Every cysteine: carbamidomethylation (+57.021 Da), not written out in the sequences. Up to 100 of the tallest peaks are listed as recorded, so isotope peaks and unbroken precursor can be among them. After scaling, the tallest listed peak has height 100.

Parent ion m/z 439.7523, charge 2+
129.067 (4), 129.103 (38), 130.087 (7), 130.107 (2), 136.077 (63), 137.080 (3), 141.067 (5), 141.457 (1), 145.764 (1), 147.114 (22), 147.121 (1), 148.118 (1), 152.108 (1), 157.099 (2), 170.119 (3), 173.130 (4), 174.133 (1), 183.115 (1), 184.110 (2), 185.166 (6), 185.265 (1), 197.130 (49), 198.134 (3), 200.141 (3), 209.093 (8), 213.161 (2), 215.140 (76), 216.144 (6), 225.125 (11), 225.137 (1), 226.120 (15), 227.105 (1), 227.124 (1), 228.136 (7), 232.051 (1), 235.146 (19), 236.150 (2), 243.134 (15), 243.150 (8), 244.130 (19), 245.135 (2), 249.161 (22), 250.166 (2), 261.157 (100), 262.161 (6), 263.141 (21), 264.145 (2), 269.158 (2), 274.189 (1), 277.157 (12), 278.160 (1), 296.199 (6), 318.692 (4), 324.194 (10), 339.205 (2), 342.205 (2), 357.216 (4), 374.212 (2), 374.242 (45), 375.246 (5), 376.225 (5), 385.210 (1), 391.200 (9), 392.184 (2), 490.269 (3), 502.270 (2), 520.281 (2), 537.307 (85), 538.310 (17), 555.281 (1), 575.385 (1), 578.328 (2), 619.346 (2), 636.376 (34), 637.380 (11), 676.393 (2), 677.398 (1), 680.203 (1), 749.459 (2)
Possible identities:
1) ELVYINK: 0.99
Mods: none
Formula: C41H67N9O12
Calculated mass: 877.4909 Da
Matched intensity: 83%
Cleavages seen: 6 of 6
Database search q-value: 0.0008
Observed mass: 877.490 Da
Order taken from the database: none
Interpreted peaks: 129.10 is y1-H2O | 130.09 is y1-NH3 | 130.11 is y1-H2O iso1 | 136.08 is imm Y | 137.08 is imm Y iso1 | 147.11 is y1 | 148.12 is y1 iso1 | 185.17 is LV-CO internal | 200.14 is IN-CO internal | 213.16 is LV internal | 215.14 is a2 | 216.14 is a2 iso1 | 225.13 is b2-H2O | 228.14 is IN internal | 235.15 is VY-CO internal | 236.15 is VY-CO internal iso1 | 243.13 is b2 | 244.13 is y2-NH3 | 245.14 is y2-NH3 iso1 | 249.16 is YI-CO internal | 250.17 is YI-CO internal iso1 | 261.16 is y2 | 262.16 is y2 iso1 | 263.14 is VY internal | 264.15 is VY internal iso1 | 269.16 is y4++ | 277.16 is YI internal | 278.16 is YI internal iso1 | 318.69 is y5++ | 324.19 is b3-H2O | 342.21 is b3 | 357.22 is y3-NH3 | 374.24 is y3 | 375.25 is y3 iso1 | 376.23 is LVY internal | 391.20 is YIN internal | 490.27 is VYIN internal | 520.28 is y4-NH3 | 537.31 is y4 | 538.31 is y4 iso1 | 619.35 is y5-NH3 | 636.38 is y5 | 637.38 is y5 iso1 | 749.46 is y6

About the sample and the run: Protease: trypsin. Fragmentation was carried out by HCD, with Orbitrap Exploris 480 as the instrument.